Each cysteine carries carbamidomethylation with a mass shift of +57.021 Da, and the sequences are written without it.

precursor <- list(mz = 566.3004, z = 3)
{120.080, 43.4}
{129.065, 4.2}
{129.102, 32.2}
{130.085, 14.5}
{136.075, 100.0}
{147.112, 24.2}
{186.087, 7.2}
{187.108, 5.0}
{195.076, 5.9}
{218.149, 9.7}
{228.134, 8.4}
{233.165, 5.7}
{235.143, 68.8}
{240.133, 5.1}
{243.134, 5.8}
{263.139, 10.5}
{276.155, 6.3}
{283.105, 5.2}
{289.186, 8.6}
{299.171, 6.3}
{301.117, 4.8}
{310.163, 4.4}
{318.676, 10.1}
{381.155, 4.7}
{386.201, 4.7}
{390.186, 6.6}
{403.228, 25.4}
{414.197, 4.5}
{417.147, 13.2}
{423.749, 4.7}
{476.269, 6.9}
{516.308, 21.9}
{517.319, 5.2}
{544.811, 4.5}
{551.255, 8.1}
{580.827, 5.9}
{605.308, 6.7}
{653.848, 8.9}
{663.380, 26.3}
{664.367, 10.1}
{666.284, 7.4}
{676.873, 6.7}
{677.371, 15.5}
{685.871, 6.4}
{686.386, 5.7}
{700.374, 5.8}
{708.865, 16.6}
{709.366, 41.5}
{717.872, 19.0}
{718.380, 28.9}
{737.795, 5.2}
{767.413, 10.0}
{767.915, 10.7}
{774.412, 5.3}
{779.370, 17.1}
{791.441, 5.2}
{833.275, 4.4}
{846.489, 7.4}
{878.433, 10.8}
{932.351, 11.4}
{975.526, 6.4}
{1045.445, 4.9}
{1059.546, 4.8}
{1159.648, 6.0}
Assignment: YVQM(+15.99)ALEKLESIEK, 0.50; or YVQM(+15.99)ALEKLESLEK, 0.50
Peak assignments (top candidate):
{120.080, 43.4} [unassigned]
{129.065, 4.2} [unassigned]
{129.102, 32.2} [y1-18]
{130.085, 14.5} [y1-17]
{136.075, 100.0} [imm. Y]
{147.112, 24.2} [y1]
{186.087, 7.2} [unassigned]
{187.108, 5.0} [unassigned]
{195.076, 5.9} [unassigned]
{218.149, 9.7} [unassigned]
{228.134, 8.4} [internal VQ]
{233.165, 5.7} [unassigned]
{235.143, 68.8} [a2]
{240.133, 5.1} [unassigned]
{243.134, 5.8} [internal LE]
{263.139, 10.5} [b2]
{276.155, 6.3} [y2]
{283.105, 5.2} [unassigned]
{289.186, 8.6} [unassigned]
{299.171, 6.3} [unassigned]
{301.117, 4.8} [unassigned]
{310.163, 4.4} [unassigned]
{318.676, 10.1} [unassigned]
{381.155, 4.7} [unassigned]
{386.201, 4.7} [unassigned]
{390.186, 6.6} [unassigned]
{403.228, 25.4} [unassigned]
{414.197, 4.5} [unassigned]
{417.147, 13.2} [unassigned]
{423.749, 4.7} [y7^2+]
{476.269, 6.9} [y4]
{516.308, 21.9} [unassigned]
{517.319, 5.2} [unassigned]
{544.811, 4.5} [y9^2+]
{551.255, 8.1} [unassigned]
{580.827, 5.9} [unassigned]
{605.308, 6.7} [y5]
{653.848, 8.9} [y11^2+]
{663.380, 26.3} [unassigned]
{664.367, 10.1} [unassigned]
{666.284, 7.4} [unassigned]
{676.873, 6.7} [unassigned]
{677.371, 15.5} [unassigned]
{685.871, 6.4} [unassigned]
{686.386, 5.7} [unassigned]
{700.374, 5.8} [y6-18]
{708.865, 16.6} [y12-18^2+]
{709.366, 41.5} [y12-17^2+]
{717.872, 19.0} [y12^2+]
{718.380, 28.9} [y12^2+ 13C]
{737.795, 5.2} [unassigned]
{767.413, 10.0} [y13^2+]
{767.915, 10.7} [y13^2+ 13C]
{774.412, 5.3} [unassigned]
{779.370, 17.1} [unassigned]
{791.441, 5.2} [unassigned]
{833.275, 4.4} [unassigned]
{846.489, 7.4} [y7]
{878.433, 10.8} [unassigned]
{932.351, 11.4} [unassigned]
{975.526, 6.4} [y8]
{1045.445, 4.9} [unassigned]
{1059.546, 4.8} [unassigned]
{1159.648, 6.0} [y10]

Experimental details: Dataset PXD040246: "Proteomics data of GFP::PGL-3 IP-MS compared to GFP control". The sample was obtained from Caenorhabditis elegans. The sample was digested using trypsin. Acquisition details: instrument Orbitrap Exploris 480, fragmentation HCD.